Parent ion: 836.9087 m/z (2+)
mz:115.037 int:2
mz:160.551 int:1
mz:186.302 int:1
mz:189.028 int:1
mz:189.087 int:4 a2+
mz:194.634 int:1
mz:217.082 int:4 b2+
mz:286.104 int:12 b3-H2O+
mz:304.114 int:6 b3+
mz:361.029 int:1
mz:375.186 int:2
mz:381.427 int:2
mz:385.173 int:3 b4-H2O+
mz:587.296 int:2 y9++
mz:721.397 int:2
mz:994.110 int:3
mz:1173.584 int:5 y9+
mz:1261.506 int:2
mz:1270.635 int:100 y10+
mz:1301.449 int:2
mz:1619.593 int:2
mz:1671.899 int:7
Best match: SESVPPVTDWAWYK[+8.0142]
Chance of being right: 90%
Modifications: a heavy SILAC label on K14
Calculated mass: 1671.8024 Da
Mass error: +0.3 ppm
Intensity explained: 82%
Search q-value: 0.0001
Protein match: Basigin (BSG, P35613)
Protein positions: 244-257
Protein's organism: Homo sapiens
Measured neutral mass: 1671.803 Da

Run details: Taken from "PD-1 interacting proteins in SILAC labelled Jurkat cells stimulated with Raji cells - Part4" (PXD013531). Derived from Homo sapiens. Jurkat-PD-1-OST cells mixed with SILAC heavy (Lys8/Arg10) Raji cells plus SEE, lysed in n-dodecyl-β-maltoside, Strep-Tactin affinity purification, trypsin digestion; Orbitrap Fusion Lumos HCD data-dependent acquisition. Conditions of this sample: strain: Jurkat T cells with heavy-labelled Raji B cells; material: PD-1-OST affinity-purified complexes from cell lysate; extract: Strep-Tactin affinity purification. Digestion was done with trypsin. MS instrument: Orbitrap Fusion Lumos. Fragments with a clear isotope pattern were recalculated as singly charged ions.